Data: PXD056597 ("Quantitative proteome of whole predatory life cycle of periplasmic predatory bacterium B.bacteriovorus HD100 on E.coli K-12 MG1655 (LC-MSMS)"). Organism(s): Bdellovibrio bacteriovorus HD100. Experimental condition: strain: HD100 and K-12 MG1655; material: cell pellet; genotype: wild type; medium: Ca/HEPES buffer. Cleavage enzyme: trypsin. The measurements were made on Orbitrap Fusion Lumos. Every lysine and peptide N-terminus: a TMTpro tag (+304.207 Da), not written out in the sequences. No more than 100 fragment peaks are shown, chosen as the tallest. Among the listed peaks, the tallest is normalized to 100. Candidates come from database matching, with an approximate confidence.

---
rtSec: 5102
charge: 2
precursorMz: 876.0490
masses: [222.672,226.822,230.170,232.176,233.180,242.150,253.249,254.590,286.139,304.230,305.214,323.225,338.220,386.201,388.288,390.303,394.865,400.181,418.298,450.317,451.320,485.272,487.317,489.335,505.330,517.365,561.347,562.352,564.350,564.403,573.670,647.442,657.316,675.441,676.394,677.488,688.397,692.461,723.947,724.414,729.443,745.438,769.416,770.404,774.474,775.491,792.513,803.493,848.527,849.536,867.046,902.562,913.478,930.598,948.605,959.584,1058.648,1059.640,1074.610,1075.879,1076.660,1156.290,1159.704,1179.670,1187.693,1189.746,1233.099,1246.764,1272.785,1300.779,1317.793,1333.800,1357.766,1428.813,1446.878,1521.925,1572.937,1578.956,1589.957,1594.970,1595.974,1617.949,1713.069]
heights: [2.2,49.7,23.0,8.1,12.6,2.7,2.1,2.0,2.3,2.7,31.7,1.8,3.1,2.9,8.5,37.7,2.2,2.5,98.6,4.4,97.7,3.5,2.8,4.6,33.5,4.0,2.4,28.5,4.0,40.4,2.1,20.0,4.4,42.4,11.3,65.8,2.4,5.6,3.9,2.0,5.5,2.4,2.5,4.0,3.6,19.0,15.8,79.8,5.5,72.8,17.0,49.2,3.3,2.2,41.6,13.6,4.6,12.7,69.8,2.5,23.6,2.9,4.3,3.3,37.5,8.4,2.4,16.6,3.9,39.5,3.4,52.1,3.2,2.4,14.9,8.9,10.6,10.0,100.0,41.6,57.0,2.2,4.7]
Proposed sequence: ISGLQVGDLLK (0.99)
PTMs: only the fixed ones
Chemical formula: C67[13C]14H141N15[15N]4O22
Monoisotopic mass: 1750.0850 Da
Precursor mass error: -0.9 ppm
Protein: Flagellar assembly protein T C-terminal domain-containing protein (Bd2076, Q6MLD6)
Residues: 241-251
Observed mass: 1750.083 Da
Residues the ladder does not order: none
Fragment assignments: {"242.150": "internal LQ", "286.139": "internal GDL", "305.214": "cleaved tag", "386.201": "internal SGLQ", "390.303": "a1", "400.181": "internal QVGD", "418.298": "b1", "451.320": "y1", "487.317": "b2-H2O", "505.330": "b2", "562.352": "b3", "564.403": "y2", "647.442": "a4", "675.441": "b4", "677.488": "y3", "775.491": "y4-NH3", "792.513": "y4", "803.493": "b5", "849.536": "y5", "867.046": "p-H2O++", "902.562": "b6", "930.598": "y6-H2O", "948.605": "y6", "959.584": "b7", "1058.648": "y7-H2O", "1059.640": "y7-NH3", "1074.610": "b8", "1076.660": "y7", "1159.704": "a9", "1187.693": "b9", "1189.746": "y8", "1246.764": "y9", "1272.785": "a10", "1300.779": "b10", "1333.800": "y10"}